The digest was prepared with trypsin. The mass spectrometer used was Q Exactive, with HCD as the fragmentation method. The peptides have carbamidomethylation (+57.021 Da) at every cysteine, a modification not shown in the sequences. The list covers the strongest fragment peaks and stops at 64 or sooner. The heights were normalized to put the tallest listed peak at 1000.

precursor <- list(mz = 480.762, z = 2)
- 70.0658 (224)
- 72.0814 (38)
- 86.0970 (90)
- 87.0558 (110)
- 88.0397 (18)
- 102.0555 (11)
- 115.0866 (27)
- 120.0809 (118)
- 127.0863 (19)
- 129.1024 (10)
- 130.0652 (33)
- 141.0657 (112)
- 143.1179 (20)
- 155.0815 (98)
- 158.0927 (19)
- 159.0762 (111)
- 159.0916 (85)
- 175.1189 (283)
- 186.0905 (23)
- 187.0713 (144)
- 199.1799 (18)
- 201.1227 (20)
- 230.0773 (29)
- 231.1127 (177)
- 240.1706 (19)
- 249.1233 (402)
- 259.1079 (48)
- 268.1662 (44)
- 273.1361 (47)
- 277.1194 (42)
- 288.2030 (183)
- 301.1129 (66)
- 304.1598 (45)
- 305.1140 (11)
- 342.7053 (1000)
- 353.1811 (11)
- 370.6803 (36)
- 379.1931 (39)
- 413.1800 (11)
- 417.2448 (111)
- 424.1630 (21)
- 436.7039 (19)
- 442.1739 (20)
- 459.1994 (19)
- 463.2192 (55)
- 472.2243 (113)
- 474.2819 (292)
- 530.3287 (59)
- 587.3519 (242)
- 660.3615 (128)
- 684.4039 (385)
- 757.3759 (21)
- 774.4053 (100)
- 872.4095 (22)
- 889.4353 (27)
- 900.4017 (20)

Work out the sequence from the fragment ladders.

Given a precursor m/z of 480.762 and a charge of 2+, the neutral mass equals 959.509 Da.

The y series is read from the C-terminus and starts from water plus a proton (19.018):
y1 175.1189: +156.1011 = R
y2 304.1598: +129.0409 = E
y3 417.2448: +113.0850 = L/I
y4 530.3287: +113.0839 = L/I
y5 587.3519: +57.0232 = G
y6 684.4039: +97.0520 = P
Whole peptide (MH+) minus the last y ion: 276.11 = perhaps E + F (order unknown)

Combined: (276.11 Da)PGLLER. These steps give only the mass of each gap. Read L as L or I.

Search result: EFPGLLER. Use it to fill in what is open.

Gap 276.11 -> EF (276.111)
Calculated mass 959.508 Da; observed 959.509 Da.

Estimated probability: 99%
Identified fragments: 70.0658 [Imm-P], 86.0970 [Imm-L/I], 102.0555 [a1], 120.0809 [Imm-F], 127.0863 [int. PG-CO], 155.0815 [int. PG], 158.0927 [y1-NH3], 175.1189 [y1], 249.1233 [a2], 259.1079 [b2-H2O], 268.1662 [int. PGL], 277.1194 [b2], 304.1598 [y2], 342.7053 [y6++], 413.1800 [b4-H2O], 417.2448 [y3], 530.3287 [y4], 587.3519 [y5], 684.4039 [y6]
Likely interfering peptide: ADNWWLR, 2+, precursor 480.74. Ions: 187.0713 [b2], 288.2030 [y2], 301.1129 [b3], 474.2819 [y3], 660.3615 [y4], 774.4053 [y5], 889.4353 [y6]